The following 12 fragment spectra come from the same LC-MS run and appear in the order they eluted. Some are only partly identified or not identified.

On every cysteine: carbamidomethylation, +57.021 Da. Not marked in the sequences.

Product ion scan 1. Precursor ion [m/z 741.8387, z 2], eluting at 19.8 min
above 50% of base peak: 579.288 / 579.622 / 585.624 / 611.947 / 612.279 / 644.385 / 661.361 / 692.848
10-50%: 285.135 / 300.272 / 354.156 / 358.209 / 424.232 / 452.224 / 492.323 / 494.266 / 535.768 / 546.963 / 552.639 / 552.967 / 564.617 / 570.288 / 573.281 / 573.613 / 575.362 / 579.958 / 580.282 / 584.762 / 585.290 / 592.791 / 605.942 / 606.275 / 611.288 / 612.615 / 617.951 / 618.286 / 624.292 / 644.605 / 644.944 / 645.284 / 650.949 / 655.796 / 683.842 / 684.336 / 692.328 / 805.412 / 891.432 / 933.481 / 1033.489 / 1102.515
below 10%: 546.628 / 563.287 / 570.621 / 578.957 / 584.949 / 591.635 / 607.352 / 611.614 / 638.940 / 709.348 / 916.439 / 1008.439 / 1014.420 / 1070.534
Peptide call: SINHQIES(+79.97)PSER(+6.02)
Est. probability: 99%
Error: +1.4 ppm; Precursor neutral mass: 1481.663 Da; Residues the ladder does not order: S1-N3, I6-S8, P9-R12
Peak annotations:
494.266 y4
584.762 y9^2
452.224 b4
580.282 b5
563.287 y5-H3PO4
692.328 y6-H3PO4
805.412 y7-H3PO4
933.481 y8-H3PO4
1014.420 y8-NH3
1070.534 y9-H3PO4
535.768 y9-H3PO4^2
592.791 y10-H3PO4^2
891.432 b8-H3PO4
424.232 a4
692.848 parent-H3PO4^2

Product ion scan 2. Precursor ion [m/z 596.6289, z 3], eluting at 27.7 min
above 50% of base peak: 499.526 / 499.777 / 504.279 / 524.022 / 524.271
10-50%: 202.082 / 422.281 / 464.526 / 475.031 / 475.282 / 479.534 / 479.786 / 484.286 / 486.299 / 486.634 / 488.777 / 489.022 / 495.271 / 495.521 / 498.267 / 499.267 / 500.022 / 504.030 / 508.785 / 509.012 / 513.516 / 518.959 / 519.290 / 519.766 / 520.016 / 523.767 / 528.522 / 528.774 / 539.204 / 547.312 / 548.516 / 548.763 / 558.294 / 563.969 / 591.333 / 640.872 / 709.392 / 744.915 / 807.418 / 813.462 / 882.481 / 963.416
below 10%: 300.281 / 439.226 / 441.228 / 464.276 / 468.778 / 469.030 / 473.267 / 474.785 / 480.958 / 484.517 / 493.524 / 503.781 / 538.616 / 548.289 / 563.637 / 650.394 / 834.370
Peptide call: SNAHVR(+6.02)HS(+79.97)YIDLQR(+6.02)
Est. probability: 99%
Error: -1.0 ppm; Precursor neutral mass: 1786.865 Da; Residues the ladder does not order: S1-N2, A3-S8, I10-D11, L12-R14
Peak annotations:
422.281 y3
650.394 y5
813.462 y6
202.082 b2
519.290 y4-H2O
882.481 y7-H3PO4
963.416 y7-NH3
591.333 y9-H3PO4^2
640.872 y10-H3PO4^2
709.392 y11-H3PO4^2
744.915 y12-H3PO4^2
439.226 b8-H3PO4^2
563.969 parent-H3PO4^3

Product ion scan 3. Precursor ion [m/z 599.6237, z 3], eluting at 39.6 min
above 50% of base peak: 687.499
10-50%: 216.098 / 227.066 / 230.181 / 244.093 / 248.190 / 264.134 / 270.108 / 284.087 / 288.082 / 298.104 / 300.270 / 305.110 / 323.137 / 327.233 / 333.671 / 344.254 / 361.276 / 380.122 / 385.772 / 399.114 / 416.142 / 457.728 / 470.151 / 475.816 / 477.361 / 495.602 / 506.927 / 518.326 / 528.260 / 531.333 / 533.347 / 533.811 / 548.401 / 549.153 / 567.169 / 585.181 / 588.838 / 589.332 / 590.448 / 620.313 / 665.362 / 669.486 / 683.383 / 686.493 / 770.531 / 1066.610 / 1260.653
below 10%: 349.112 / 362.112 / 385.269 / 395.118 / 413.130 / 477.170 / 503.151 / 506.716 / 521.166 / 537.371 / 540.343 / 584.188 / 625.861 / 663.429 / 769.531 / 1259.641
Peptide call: EGEDGDQPTT(+79.97)PPK(+4.03)PLK(+4.03)
Est. probability: 85%
Other possibilities: none of these [15%]
Error: +0.7 ppm; Precursor neutral mass: 1795.849 Da; Residues the ladder does not order: E1-Q7, P8-T10, P12-K13, P14-K16
Peak annotations:
361.276 y3
590.448 y5
687.499 y6
344.254 y6^2
1066.610 y9
533.811 y9^2
770.531 y7-H3PO4
385.772 y7-H3PO4^2
588.838 y10-H2O^2
589.332 y10-NH3^2
298.104 b3-H2O
413.130 b4-H2O
470.151 b5-H2O
585.181 b6-H2O
288.082 internal-DGD
327.233 internal-PPK(+4.03)
362.112 internal-PTT(+79.97)-H2O
380.122 internal-PTT(+79.97)
416.142 internal-DGDQ
537.371 internal-PPK(+4.03)PL

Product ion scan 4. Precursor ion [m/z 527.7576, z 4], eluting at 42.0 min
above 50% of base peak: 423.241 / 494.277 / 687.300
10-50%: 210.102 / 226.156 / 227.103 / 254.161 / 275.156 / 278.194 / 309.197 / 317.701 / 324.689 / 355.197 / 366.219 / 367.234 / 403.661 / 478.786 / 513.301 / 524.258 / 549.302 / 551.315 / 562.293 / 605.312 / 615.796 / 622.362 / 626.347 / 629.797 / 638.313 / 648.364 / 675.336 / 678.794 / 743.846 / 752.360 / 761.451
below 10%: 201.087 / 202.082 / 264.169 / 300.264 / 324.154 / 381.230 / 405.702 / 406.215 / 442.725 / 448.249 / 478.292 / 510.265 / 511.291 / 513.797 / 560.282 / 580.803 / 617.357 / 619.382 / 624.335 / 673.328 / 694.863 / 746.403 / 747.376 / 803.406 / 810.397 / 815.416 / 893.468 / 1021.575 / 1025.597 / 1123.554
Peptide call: SNSQVR(+6.02)HS(+79.97)YIDLQAGGGAR(+6.02)
Est. probability: 60%
Other possibilities: SNS(+79.97)QVR(+6.02)HSYIDLQAGGGAR(+6.02) [35%]; S(+79.97)NSQVR(+6.02)HSYIDLQAGGGAR(+6.02) [5%]
Positional isomers that this scan does not fully resolve.
Precursor neutral mass: 2107.001 Da
Peak annotations (top candidate):
309.197 y3
366.219 y4
423.241 y5
494.277 y6
202.082 b2
815.416 b7
687.300 b11^2
743.846 b12^2
406.215 y5-NH3
605.312 y7-NH3
442.725 b8-H3PO4^2
524.258 b9-H3PO4^2
580.803 b10-H3PO4^2
638.313 b11-H3PO4^2
678.794 b11-NH3^2

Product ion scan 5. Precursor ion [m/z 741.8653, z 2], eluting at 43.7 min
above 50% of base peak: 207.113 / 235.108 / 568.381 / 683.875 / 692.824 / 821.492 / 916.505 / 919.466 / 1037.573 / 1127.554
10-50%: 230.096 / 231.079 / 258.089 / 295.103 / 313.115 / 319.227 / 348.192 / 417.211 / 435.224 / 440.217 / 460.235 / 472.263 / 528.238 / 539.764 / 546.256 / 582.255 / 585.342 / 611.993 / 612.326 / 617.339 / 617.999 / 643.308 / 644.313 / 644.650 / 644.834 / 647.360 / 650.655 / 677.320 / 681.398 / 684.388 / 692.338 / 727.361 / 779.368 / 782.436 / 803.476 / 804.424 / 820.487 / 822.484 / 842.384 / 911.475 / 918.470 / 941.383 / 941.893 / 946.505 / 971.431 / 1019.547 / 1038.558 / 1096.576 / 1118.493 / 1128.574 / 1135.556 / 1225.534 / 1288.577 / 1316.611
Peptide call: SFLSEPSS(+79.97)PGR(+6.02)TK(+4.03)
Est. probability: 95%
Other possibilities: SFLSEPS(+79.97)SPGR(+6.02)TK(+4.03) [5%]
Positional isomers that this scan does not fully resolve.
Error: -0.0 ppm; Precursor neutral mass: 1481.716 Da; Residues the ladder does not order: S1-F2, P6-S8, P9-K13
Peak annotations (top candidate):
568.381 y5
919.466 y8
460.235 y8^2
235.108 b2
348.192 b3
435.224 b4
821.492 y8-H3PO4
417.211 b4-H2O
546.256 b5-H2O
643.308 b6-H2O
207.113 a2

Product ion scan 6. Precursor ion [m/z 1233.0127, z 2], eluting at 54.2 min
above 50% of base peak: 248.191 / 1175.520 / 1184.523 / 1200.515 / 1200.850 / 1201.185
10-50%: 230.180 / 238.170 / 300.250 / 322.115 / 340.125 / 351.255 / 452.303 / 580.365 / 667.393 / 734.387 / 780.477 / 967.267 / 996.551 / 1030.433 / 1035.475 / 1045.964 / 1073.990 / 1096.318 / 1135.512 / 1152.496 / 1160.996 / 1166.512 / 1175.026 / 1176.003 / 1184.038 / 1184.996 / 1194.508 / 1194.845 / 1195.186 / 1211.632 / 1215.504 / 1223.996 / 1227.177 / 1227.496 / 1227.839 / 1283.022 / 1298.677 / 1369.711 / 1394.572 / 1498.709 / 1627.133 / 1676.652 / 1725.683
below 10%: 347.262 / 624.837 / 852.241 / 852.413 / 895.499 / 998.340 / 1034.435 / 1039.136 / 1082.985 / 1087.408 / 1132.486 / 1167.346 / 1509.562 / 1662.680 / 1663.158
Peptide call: DSHS(+79.97)SEEDEASSQTDLSQTISK(+4.03)
Est. probability: 70%
Other possibilities: DSHSS(+79.97)EEDEASSQTDLSQTISK(+4.03) [25%]
Positional isomers that this scan does not fully resolve.
Precursor neutral mass: 2464.011 Da
Peak annotations (top candidate):
238.170 y2
351.255 y3
452.303 y4
580.365 y5
667.393 y6
780.477 y7
895.499 y8
996.551 y9
1211.632 y11
1298.677 y12
1369.711 y13
340.125 b3
852.241 b7
967.267 b8
1096.318 b9
1167.346 b10
1082.985 y20-H3PO4^2
322.115 b3-H2O
998.340 b9-H3PO4
1223.996 parent-H2O^2

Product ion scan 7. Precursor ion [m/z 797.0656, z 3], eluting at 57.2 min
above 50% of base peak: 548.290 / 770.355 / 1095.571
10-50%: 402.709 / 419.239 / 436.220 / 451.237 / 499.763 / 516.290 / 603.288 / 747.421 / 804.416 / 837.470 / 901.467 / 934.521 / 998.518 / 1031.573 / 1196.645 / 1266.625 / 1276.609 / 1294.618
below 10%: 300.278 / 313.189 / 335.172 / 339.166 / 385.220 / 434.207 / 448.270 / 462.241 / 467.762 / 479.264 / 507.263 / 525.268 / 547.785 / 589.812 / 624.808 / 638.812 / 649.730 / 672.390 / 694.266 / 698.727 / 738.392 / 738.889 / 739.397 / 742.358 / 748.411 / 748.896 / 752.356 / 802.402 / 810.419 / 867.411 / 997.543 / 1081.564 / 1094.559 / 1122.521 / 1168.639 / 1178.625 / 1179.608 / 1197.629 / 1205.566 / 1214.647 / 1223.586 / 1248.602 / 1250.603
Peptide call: TR(+6.02)S(+79.97)EPLPPSATAPPPPGPM(+15.99)QPR(+6.02)
Est. probability: 75%
Other possibilities: T(+79.97)R(+6.02)SEPLPPSATAPPPPGPM(+15.99)QPR(+6.02) [15%]
Positional isomers that this scan does not fully resolve.
Precursor neutral mass: 2388.175 Da
Peak annotations (top candidate):
804.416 y7
402.709 y7^2
901.467 y8
451.237 y8^2
998.518 y9
499.763 y9^2
1095.571 y10
548.290 y10^2
810.419 y16^2
770.355 b6
867.411 b7
434.207 b7^2
1122.521 b10
1223.586 b11
1294.618 b12
837.470 y8-CH4SO
419.239 y8-CH4SO^2
934.521 y9-CH4SO
467.762 y9-CH4SO^2
1031.573 y10-CH4SO
516.290 y10-CH4SO^2
462.241 b4-H3PO4
385.220 b7-H3PO4^2
1205.566 b11-H2O
603.288 b11-H2O^2
1196.645 b12-H3PO4
1276.609 b12-H2O
638.812 b12-H2O^2
742.358 a6
1266.625 a12
525.268 internal-PPSATA

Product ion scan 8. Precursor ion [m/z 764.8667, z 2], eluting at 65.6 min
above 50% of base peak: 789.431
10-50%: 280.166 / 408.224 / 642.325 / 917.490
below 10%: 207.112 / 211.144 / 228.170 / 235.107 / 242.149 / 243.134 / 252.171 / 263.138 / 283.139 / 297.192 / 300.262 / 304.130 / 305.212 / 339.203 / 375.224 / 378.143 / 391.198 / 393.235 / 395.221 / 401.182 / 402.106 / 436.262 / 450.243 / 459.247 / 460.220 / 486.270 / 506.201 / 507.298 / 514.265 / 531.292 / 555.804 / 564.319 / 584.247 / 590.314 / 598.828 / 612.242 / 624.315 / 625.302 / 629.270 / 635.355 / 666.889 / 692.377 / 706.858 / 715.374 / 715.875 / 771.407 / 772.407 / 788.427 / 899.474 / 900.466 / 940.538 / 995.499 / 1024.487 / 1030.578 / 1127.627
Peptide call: SFS(+79.97)PLQPGQAPTGR(+6.02)
Est. probability: 98%
Error: +0.7 ppm; Precursor neutral mass: 1527.719 Da; Residues the ladder does not order: S1-F2, T12-R14
Peak annotations:
339.203 y3
436.262 y4
507.298 y5
635.355 y6
692.377 y7
789.431 y8
395.221 y8^2
917.490 y9
459.247 y9^2
1030.578 y10
1127.627 y11
564.319 y11^2
235.107 b2
402.106 b3
612.242 b5
772.407 y8-NH3
899.474 y9-H2O
900.466 y9-NH3
450.243 y9-H2O^2
555.804 y11-NH3^2
598.828 y12-H3PO4^2
304.130 b3-H3PO4
401.182 b4-H3PO4
514.265 b5-H3PO4
642.325 b6-H3PO4
995.499 b10-H3PO4
207.112 a2
584.247 a5
715.875 parent-H3PO4^2
211.144 internal-PL
242.149 internal-LQ
283.139 internal-QPG
378.143 internal-S(+79.97)PL
506.201 internal-S(+79.97)PLQ

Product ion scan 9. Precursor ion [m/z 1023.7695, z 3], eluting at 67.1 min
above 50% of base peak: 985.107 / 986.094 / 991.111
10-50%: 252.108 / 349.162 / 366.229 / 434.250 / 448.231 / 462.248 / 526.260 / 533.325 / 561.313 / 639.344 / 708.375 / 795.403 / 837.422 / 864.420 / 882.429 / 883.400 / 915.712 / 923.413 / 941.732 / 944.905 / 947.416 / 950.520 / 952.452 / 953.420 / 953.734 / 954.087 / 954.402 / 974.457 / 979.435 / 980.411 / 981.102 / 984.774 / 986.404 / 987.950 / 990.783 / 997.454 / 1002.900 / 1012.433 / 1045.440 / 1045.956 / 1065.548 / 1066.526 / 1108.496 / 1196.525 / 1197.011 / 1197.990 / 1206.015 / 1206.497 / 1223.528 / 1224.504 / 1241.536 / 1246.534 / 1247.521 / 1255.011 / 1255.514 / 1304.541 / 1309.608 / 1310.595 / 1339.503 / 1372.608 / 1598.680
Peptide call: IPNHVFEIDEDCEK(+4.03)DEDSSS(+79.97)LCSQK(+4.03)
Est. probability: 70%
Other possibilities: IPNHVFEIDEDCEK(+4.03)DEDSS(+79.97)SLCSQK(+4.03) [25%]
Positional isomers that this scan does not fully resolve.
Precursor neutral mass: 3068.287 Da
Peak annotations (top candidate):
366.229 y3
526.260 y4
639.344 y5
980.411 y8
1339.503 y11
1002.900 y16^2
1255.011 y20^2
1304.541 y21^2
915.712 y22^3
462.248 b4
561.313 b5
708.375 b6
837.422 b7
950.520 b8
1065.548 b9
1309.608 b11
1598.680 b13
923.413 b15^2
987.950 b16^2
1045.440 b17^2
795.403 y7-H3PO4
882.429 y8-H3PO4
997.454 y9-H3PO4
1241.536 y11-H3PO4
1206.015 y20-H3PO4^2
979.435 b16-NH3^2
1223.528 b21-H3PO4^2
434.250 a4
991.111 parent-H3PO4^3
252.108 internal-NH
349.162 internal-PNH
448.231 internal-PNHV
1255.514 y20^2+i

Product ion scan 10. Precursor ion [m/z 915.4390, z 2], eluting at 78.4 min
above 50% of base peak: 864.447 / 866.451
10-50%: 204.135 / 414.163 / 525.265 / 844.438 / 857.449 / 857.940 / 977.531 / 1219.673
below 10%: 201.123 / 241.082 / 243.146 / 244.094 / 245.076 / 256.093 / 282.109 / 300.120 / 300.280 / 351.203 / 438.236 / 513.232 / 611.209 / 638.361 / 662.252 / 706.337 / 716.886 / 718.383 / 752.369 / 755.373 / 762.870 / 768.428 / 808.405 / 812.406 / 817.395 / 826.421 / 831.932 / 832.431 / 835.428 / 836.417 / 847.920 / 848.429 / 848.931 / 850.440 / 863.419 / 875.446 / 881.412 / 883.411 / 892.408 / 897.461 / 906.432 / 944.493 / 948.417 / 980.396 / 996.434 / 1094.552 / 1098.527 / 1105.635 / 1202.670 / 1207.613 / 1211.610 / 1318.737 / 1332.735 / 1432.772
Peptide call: S(+79.97)TENVNKLPELSSFGK
Est. probability: 95%
Error: +1.4 ppm; Precursor neutral mass: 1828.863 Da; Residues the ladder does not order: T2-E3, P9-E10, G15-K16
Peak annotations:
204.135 y2
351.203 y3
438.236 y4
525.265 y5
638.361 y6
864.447 y8
977.531 y9
1105.635 y10
1219.673 y11
1318.737 y12
1432.772 y13
716.886 y13^2
831.932 y15^2
611.209 b5
300.120 b3-H3PO4
414.163 b4-H3PO4
513.232 b5-H3PO4
755.373 b7-H3PO4
948.417 b8-H2O
1094.552 b10-H3PO4
866.451 parent-H3PO4^2
906.432 parent-H2O^2
201.123 internal-LS
243.146 internal-NK
244.094 internal-EN
832.431 y15^2+i

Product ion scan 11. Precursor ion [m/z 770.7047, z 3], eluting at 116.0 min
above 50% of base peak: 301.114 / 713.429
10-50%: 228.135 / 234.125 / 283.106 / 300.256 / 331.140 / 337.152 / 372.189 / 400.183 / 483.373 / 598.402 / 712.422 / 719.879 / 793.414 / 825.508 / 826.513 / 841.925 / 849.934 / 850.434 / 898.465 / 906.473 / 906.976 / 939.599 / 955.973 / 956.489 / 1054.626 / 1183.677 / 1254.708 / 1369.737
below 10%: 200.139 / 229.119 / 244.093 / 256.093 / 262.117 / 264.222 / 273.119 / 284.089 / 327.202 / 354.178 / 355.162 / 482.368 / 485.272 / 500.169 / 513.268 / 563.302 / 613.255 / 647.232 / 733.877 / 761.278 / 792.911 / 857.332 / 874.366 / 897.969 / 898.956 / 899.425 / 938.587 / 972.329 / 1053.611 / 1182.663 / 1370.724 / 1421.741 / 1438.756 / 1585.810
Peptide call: GDQVLNFS(+79.97)DAEDLIDDSK(+4.03)LK(+4.03)
Est. probability: 99%
Error: +0.3 ppm; Precursor neutral mass: 2309.092 Da; Residues the ladder does not order: G1-Q3, N6-S8, S17-K18, L19-K20
Peak annotations:
264.222 y2
483.373 y4
598.402 y5
713.429 y6
826.513 y7
939.599 y8
1054.626 y9
1183.677 y10
1254.708 y11
1369.737 y12
899.425 y15^2
955.973 y16^2
301.114 b3
400.183 b4
513.268 b5
1438.756 y13-H3PO4
719.879 y13-H3PO4^2
1585.810 y14-H3PO4
793.414 y14-H3PO4^2
850.434 y15-H3PO4^2
906.976 y16-H3PO4^2
283.106 b3-H2O
284.089 b3-NH3
273.119 a3
372.189 a4
485.272 a5
200.139 internal-QV-CO
228.135 internal-QV
229.119 internal-DL
234.125 internal-NF-CO
244.093 internal-DQ
262.117 internal-NF
327.202 internal-VLN

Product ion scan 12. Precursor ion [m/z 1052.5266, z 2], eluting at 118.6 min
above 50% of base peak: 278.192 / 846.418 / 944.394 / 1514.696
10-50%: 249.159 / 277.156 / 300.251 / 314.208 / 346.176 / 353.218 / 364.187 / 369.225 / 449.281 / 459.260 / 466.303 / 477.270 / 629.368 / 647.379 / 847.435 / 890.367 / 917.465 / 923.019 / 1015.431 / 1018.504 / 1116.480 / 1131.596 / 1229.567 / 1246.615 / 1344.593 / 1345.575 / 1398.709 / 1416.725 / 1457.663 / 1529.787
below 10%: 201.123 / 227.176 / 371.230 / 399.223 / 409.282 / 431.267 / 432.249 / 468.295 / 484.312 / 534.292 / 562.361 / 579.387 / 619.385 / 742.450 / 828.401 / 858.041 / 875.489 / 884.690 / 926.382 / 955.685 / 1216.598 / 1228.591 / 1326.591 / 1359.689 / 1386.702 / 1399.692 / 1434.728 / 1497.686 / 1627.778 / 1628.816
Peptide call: LYSLLGIDLTAPSNNSS(+79.97)PR(+6.02)
Est. probability: 95%
Error: +2.0 ppm; Precursor neutral mass: 2103.039 Da; Residues the ladder does not order: L1-Y2, P12-S17, P18-R19
Peak annotations:
278.192 y2
944.394 y8
1015.431 y9
1116.480 y10
1229.567 y11
1344.593 y12
1457.663 y13
1514.696 y14
1627.778 y15
277.156 b2
364.187 b3
477.270 b4
647.379 b6
875.489 b8
846.418 y8-H3PO4
926.382 y8-H2O
1018.504 y10-H3PO4
1131.596 y11-H3PO4
1246.615 y12-H3PO4
1326.591 y12-H2O
1359.689 y13-H3PO4
1416.725 y14-H3PO4
346.176 b3-H2O
459.260 b4-H2O
629.368 b6-H2O
742.450 b7-H2O
249.159 a2
619.385 a6
201.123 internal-SL
227.176 internal-LL
314.208 internal-SLL
371.230 internal-SLLG
399.223 internal-LGID

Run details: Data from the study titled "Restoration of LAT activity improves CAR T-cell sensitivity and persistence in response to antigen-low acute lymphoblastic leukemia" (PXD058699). Source organism: Homo sapiens. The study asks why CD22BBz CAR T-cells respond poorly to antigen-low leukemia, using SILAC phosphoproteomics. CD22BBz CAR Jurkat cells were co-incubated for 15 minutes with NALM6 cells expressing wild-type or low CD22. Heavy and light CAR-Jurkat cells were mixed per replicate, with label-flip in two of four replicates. Digested with trypsin. Precursors were fragmented using HCD; instrument: Q Exactive HF-X.